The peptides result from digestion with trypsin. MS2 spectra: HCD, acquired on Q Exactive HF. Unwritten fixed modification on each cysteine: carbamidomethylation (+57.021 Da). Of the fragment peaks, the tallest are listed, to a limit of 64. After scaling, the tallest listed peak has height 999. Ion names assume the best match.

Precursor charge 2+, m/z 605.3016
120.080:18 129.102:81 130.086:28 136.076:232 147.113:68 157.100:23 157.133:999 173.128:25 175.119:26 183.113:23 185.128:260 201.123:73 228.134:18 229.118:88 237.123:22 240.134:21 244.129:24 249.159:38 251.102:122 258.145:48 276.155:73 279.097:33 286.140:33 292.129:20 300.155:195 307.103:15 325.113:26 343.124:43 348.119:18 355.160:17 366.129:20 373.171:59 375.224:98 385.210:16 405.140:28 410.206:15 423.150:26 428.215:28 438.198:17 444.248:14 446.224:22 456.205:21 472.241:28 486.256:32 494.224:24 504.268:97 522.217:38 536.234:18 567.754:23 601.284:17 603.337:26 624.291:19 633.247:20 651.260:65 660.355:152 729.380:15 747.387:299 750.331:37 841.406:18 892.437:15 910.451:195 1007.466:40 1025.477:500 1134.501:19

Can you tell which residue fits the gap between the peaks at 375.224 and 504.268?
It works out to 129.044, which fits glutamate (E) (residue mass 129.043).

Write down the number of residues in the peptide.
The peptide is 11 residues long.

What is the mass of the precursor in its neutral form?
Subtract 1.00728 from the m/z and multiply the result by 2: 1208.589 Da.

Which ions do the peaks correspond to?
157.133 a2 | 1025.477 y9 | 747.387 y7 | 185.128 b2 | 136.076 immonium Y | 300.155 b3 | 910.451 y8 | 660.355 y6 | 251.102 internal YS | 375.224 y3 | 504.268 y4 | 229.118 internal ID | 129.102 y1-H2O | 276.155 y2 | 201.123 internal ID-CO | 147.113 y1 | 373.171 internal SGVE | 258.145 y2-H2O | 1007.466 y9-H2O | 286.140 internal GVE | 279.097 internal DY | 486.256 y4-H2O | 130.086 y1-NH3 | 603.337 y5 | 423.150 internal DYSG | 244.129 internal SGV | 366.129 internal DYS | 348.119 internal DYS-H2O | 385.210 internal GVEV | 892.437 y8-H2O | 729.380 y7-H2O

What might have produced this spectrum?
AIDYSGVEVEK
Certainty: 0.99

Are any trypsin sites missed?
Zero missed sites.